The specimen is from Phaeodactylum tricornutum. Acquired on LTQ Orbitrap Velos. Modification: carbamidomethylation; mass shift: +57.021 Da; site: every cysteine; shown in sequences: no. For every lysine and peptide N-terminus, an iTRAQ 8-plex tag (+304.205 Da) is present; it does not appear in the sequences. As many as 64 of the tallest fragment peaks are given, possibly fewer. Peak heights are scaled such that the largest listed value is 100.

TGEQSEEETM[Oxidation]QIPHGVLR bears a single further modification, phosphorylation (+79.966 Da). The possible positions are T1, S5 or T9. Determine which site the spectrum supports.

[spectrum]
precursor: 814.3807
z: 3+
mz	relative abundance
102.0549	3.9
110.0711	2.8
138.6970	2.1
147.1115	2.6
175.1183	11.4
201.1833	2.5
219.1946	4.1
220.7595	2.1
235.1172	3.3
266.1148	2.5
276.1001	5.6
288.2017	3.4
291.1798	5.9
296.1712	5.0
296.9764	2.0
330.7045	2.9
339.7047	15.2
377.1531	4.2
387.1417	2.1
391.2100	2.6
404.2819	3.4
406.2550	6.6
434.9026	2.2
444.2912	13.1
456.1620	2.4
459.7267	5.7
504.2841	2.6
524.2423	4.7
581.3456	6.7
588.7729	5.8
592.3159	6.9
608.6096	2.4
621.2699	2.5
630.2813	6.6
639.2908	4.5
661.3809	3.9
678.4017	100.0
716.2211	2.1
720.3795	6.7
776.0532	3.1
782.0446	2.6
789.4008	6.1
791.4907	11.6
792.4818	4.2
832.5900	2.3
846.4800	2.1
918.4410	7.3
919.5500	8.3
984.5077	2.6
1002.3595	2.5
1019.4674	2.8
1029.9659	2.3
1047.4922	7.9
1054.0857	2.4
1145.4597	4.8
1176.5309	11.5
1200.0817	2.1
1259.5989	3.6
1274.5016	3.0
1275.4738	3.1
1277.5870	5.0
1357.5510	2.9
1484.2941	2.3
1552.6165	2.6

TGEQS[Phospho]EEETM[Oxidation]QIPHGVLR, with S5 as the site. Evidence: b1 at 406.2550, b3 at 592.3159 and b4 at 720.3795. Fits S5. Does not fit T1. For b7 at 1145.4597 and b8 at 1274.5016, S5 gives a match and placement on T9 gives none.

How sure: confident, 99%
Fragment matches: 102.05 is imm(E); 110.07 is imm(H); 175.12 is y1; 235.12 is int PH; 276.10 is int M[Oxidation]Q; 288.20 is y2; 291.18 is y5++; 339.70 is y6++; 377.15 is int TM[Oxidation]Q; 391.21 is int PHGV; 406.26 is b1; 444.29 is y4; 504.28 is int PHGVL; 581.35 is y5; 592.32 is b3; 661.38 is y6-NH3; 678.40 is y6; 720.38 is b4; 789.40 is b5-H3PO4; 791.49 is y7; 792.48 is y7 M+1; 918.44 is b6-H3PO4; 919.55 is y8; 1047.49 is b7-H3PO4; 1145.46 is b7; 1176.53 is b8-H3PO4; 1274.50 is b8; 1277.59 is b9-H3PO4; 1357.55 is b9-H2O